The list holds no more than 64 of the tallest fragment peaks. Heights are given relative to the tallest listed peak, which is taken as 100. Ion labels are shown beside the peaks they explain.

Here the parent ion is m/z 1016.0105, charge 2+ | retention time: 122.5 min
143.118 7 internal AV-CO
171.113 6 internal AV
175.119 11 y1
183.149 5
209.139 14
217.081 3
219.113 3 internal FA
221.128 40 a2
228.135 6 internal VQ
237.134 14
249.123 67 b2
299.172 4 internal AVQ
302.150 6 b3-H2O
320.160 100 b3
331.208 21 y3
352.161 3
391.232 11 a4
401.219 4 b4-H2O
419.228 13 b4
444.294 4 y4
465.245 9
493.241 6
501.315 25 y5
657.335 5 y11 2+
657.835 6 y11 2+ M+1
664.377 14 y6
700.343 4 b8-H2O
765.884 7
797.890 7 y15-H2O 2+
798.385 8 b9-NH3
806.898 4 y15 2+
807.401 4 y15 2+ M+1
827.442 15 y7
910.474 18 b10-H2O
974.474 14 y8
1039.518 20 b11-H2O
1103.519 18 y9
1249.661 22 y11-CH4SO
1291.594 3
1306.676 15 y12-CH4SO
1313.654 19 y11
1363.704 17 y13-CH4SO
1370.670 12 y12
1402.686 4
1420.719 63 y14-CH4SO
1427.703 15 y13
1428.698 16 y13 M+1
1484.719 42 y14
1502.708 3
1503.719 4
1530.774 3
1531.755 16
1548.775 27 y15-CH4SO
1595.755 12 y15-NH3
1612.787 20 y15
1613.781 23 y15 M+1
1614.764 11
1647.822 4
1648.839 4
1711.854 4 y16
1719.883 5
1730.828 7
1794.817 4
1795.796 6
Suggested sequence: TFAVQGGGPIEM[+15.9949]YYGLGVR (prob. 90%)
PTMs: oxidation on M12 | Molecular formula: C92H139N23O27S | Error: +6.5 ppm | Matched intensity: 85% | Bond coverage: 15 of 18 | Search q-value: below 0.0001 | Protein match: Outer membrane protein beta-barrel domain-containing protein (B9G79_10460, A0A1Z3NDE6) | Precursor neutral mass: 2030.006 Da

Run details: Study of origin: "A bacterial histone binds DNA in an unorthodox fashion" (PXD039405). Sample conditions: organism: Bdellovibrio bacteriovorus; material: cells; extract: whole cell extract; method: Q Exactive, HCD, 120 min gradient. Digestion protease: trypsin. Method used for fragmentation: HCD.